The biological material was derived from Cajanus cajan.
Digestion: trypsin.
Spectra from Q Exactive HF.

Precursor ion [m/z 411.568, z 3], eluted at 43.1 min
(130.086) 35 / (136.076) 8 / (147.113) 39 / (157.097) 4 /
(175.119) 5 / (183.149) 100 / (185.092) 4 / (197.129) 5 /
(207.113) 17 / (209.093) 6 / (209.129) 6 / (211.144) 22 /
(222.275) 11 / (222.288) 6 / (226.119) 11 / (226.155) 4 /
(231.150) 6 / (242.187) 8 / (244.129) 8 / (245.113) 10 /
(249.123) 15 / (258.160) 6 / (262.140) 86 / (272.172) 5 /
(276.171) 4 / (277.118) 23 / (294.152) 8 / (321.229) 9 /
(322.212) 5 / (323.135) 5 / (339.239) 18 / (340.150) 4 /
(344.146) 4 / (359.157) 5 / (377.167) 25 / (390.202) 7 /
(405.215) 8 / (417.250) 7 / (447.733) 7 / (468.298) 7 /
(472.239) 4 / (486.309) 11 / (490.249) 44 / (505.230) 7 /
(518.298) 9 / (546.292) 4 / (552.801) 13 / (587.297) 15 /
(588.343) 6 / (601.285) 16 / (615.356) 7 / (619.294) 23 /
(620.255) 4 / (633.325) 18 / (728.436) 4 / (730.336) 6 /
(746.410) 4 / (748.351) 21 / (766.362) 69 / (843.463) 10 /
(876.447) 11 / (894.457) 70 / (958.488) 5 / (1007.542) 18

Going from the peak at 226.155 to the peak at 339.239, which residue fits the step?
Measured gap 113.084 versus residue mass 113.084: a match to leucine or isoleucine (L/I).

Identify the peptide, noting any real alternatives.
KPIKFELDDK
Certainty: almost certain
Also possible: none

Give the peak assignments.
130.086 is y1-NH3 | 147.113 is y1 | 183.149 is int PI-CO | 209.129 is b2-NH3 | 211.144 is int PI | 226.155 is b2 | 242.187 is int IK | 244.129 is y2-H2O | 245.113 is y2-NH3 | 249.123 is int FE-CO | 262.140 is y2 | 276.171 is int KF | 277.118 is int FE | 321.229 is b3-H2O | 322.212 is b3-NH3 | 339.239 is b3 | 344.146 is int LDD | 359.157 is y3-H2O | 377.167 is y3 | 390.202 is int FEL | 405.215 is int KFE | 447.733 is y7(2+) | 472.239 is y4-H2O | 486.309 is int PIKF | 490.249 is y4 | 505.230 is int FELD | 518.298 is int IKFE | 552.801 is y9(2+) | 601.285 is y5-H2O | 619.294 is y5 | 728.436 is int PIKFEL | 748.351 is y6-H2O | 766.362 is y6 | 876.447 is y7-H2O | 894.457 is y7 | 1007.542 is y8

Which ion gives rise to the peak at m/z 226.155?
The signal at m/z 226.155 corresponds to b2, namely the first 2 residues (KP), charge 1+.

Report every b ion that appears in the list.
b2 and b3.